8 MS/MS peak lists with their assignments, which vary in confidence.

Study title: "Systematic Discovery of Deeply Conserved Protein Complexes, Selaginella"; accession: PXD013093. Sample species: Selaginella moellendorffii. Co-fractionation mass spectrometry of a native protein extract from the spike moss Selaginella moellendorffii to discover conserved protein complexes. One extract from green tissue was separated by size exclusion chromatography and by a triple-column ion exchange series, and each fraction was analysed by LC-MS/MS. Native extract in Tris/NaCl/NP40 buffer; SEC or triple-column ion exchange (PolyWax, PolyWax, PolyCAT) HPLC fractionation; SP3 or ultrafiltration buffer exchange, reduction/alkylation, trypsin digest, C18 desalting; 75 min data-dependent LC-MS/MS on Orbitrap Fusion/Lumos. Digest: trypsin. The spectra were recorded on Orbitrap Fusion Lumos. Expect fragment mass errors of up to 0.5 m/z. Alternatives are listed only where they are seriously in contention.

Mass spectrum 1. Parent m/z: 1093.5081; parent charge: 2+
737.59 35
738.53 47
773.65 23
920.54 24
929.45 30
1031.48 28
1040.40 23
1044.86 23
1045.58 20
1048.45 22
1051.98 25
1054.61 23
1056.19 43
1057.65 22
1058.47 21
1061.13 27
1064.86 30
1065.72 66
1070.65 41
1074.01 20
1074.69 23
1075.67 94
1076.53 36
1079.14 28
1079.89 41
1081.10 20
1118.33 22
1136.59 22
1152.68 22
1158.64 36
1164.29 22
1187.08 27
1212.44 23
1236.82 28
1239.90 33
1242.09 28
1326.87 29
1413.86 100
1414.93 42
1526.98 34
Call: SEITQTISSSSSSNSEAGATNK (high)
Modifications: none
From protein: Biogenesis factor required for ATP synthase 1-like C-terminal domain-containing protein (SELMODRAFT_85565, D8R677)
Species: Selaginella moellendorffii
Assignments:
  773.65 b7
  1065.72 y11
  1152.68 y12
  1239.90 y13
  1326.87 y14
  1413.86 y15
  1414.93 y15 iso1
  1526.98 y16

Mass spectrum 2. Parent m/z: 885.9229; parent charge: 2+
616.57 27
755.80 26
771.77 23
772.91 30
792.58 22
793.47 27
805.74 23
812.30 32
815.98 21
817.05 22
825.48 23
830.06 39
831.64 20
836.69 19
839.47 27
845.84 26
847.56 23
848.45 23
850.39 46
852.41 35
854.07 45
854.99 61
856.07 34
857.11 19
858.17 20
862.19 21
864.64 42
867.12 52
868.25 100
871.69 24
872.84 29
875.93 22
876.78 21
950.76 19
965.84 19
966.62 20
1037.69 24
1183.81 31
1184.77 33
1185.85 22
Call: LSDTAVM(+15.99)ASSGFQADVR (high)
Modifications: oxidation on M7
Assignments:
  792.58 y7
  805.74 b8
  966.62 y9
  1037.69 y10
  1183.81 b12
  1184.77 y11
  1185.85 y11 iso1

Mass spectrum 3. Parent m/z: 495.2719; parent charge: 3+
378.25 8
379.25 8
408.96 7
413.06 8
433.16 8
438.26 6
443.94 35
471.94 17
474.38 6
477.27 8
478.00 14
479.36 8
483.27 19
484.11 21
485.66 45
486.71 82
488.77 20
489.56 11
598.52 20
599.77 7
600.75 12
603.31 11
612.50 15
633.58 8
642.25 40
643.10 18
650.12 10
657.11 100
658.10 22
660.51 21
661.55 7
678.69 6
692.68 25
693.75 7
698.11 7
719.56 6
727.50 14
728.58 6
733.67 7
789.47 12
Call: KKLDLPEGNQWR (very high)
Modifications: none
From protein: AAA+ ATPase domain-containing protein (SELMODRAFT_139726, D8QR57)
Species: Selaginella moellendorffii
Assignments:
  413.06 b7(2+)
  443.94 y7(2+)
  485.66 b4
  598.52 b5
  603.31 y4
  660.51 y5
  661.55 y5 iso1
  789.47 y6

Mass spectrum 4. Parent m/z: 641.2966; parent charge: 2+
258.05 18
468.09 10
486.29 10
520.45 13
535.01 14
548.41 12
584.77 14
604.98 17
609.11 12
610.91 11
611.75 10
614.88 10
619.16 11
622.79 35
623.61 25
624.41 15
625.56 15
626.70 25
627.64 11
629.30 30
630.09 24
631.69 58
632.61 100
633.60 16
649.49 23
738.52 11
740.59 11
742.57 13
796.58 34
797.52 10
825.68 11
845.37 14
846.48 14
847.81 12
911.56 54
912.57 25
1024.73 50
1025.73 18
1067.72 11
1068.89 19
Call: WAIDFGDGASSR (high)
Modifications: none
From protein: ER membrane protein complex subunit 4 (SELMODRAFT_168891, D8R7Z7)
Species: Selaginella moellendorffii
Assignments:
  486.29 b4
  548.41 y11(2+)
  632.61 precursor-H2O(2+)
  649.49 y7
  796.58 y8
  797.52 y8 iso1
  911.56 y9
  912.57 y9 iso1
  1024.73 y10
  1025.73 y10 iso1

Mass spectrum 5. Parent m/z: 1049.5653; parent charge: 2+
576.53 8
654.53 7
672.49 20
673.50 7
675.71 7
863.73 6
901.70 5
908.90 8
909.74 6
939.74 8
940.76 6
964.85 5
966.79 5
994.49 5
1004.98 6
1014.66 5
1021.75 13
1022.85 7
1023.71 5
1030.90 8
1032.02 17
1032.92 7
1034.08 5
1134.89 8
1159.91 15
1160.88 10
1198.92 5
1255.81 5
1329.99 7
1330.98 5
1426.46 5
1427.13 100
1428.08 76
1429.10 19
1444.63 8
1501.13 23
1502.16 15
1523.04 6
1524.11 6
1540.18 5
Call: GVAESDIPAVEELIVSTLQK (high)
Modifications: none
Assignments:
  576.53 y5
  654.53 b7-H2O
  672.49 b7
  673.50 b7 iso1
  675.71 y6
  901.70 y8
  939.74 b10
  940.76 b10 iso1
  1030.90 y9
  1159.91 y10
  1160.88 y10 iso1
  1329.99 y12
  1330.98 y12 iso1
  1427.13 y13
  1428.08 y13 iso1
  1523.04 b15
  1524.11 b15 iso1
  1540.18 y14

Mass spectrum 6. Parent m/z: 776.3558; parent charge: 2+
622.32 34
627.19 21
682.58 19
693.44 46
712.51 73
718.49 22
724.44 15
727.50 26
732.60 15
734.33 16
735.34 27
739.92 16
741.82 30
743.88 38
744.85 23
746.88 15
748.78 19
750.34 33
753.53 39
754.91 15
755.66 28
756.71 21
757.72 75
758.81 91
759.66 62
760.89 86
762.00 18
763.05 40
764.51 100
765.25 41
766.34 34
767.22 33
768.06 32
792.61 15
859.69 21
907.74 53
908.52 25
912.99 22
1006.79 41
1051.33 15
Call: AEDTEVDVADTSATK (high)
Modifications: none
Assignments:
  622.32 y6
  693.44 y7
  792.61 y8
  859.69 b8
  907.74 y9
  1006.79 y10

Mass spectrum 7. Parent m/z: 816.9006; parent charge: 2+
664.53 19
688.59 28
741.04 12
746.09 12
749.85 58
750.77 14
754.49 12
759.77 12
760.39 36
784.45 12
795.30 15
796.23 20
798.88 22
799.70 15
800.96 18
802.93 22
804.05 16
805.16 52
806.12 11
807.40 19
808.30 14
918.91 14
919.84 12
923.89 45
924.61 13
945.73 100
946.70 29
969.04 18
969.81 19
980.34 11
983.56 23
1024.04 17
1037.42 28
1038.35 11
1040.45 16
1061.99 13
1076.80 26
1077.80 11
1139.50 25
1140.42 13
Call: VDVDQMPAITTEWK (low)
Assignments:
  664.53 y5
  688.59 b6
  945.73 y8
  946.70 y8 iso1
  969.81 b9
  1076.80 y9
  1077.80 y9 iso1

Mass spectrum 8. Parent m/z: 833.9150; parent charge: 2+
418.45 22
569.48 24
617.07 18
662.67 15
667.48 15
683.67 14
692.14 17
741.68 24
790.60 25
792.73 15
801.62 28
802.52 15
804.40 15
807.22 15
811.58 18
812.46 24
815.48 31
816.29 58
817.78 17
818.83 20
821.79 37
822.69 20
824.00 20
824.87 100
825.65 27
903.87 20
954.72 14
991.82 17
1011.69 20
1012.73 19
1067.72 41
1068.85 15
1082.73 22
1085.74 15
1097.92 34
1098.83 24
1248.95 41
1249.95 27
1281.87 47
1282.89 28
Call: AIAEAEAGNVM(+15.99)AFATGK (high)
Modifications: oxidation on M11
From protein: DEAD-box RNA helicase (SELMODRAFT_168957, D8QQR1)
Species: Selaginella moellendorffii
Assignments:
  741.68 y7
  824.87 precursor-H2O(2+)
  954.72 y9
  1011.69 y10
  1082.73 y11